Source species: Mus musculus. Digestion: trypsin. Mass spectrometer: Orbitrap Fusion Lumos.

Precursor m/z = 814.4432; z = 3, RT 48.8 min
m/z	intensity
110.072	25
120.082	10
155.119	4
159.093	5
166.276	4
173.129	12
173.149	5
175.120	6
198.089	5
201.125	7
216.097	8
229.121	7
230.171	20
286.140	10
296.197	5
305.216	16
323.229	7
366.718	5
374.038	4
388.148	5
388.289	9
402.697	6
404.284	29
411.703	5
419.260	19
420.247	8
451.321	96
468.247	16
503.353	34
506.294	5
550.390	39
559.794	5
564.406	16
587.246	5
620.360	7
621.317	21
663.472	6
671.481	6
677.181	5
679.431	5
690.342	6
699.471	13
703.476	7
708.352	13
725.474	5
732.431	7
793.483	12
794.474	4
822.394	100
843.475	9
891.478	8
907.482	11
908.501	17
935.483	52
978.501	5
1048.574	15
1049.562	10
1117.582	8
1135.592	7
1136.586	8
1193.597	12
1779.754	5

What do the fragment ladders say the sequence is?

Precursor: m/z 814.4432; charge: 3+; neutral mass: 2440.308 Da.

The y ions, taken from the C-terminus, build up from water plus a proton (19.018):
y1 451.321: +432.303 = K(+304.21)
y2 550.390: +99.069 = V
y3 679.431: +129.041 = E
y4 793.483: +114.052 = N
y5 908.501: +115.018 = D
Delta (MH+ - last y): 1532.81 = an unresolved gap

Starting from a proton (1.007), the b series reads from the N-terminus:
b1 419.260: +418.253 = N with the terminal +304.21
b2 506.294: +87.034 = S
b3 621.317: +115.023 = D
b4 708.352: +87.035 = S
b5 822.394: +114.042 = N
b6 935.483: +113.089 = L/I
b7 1048.574: +113.091 = L/I
b8 1135.592: +87.018 = S

b 1135.592 plus y 908.501 differs from the neutral mass plus two protons by 398.23 = an unresolved gap

Result: [TMTpro]-NSDSNLLS{398.23}DNEVK[TMTpro], incomplete where a mass is shown. Leu and Ile weigh the same, so both are written L.

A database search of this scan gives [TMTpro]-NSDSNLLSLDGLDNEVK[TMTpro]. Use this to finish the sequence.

- LDGL: calculated 398.217, observed 398.23
Its calculated mass is 2440.294 Da, and the precursor gives 2440.308.

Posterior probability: 0.99
Assignments: internal LS-CO (173.129), internal LS (201.125), internal LDG (286.140), whole tag (305.216), b1 (419.260), y1 (451.321), b2 (506.294), y2 (550.390), b3 (621.317), y3 (679.431), b4-H2O (690.342), b4 (708.352), y4 (793.483), b5 (822.394), y5-NH3 (891.478), a6 (907.482), y5 (908.501), b6 (935.483), b7 (1048.574), b8-H2O (1117.582), b8 (1135.592), b8 isotope (1136.586)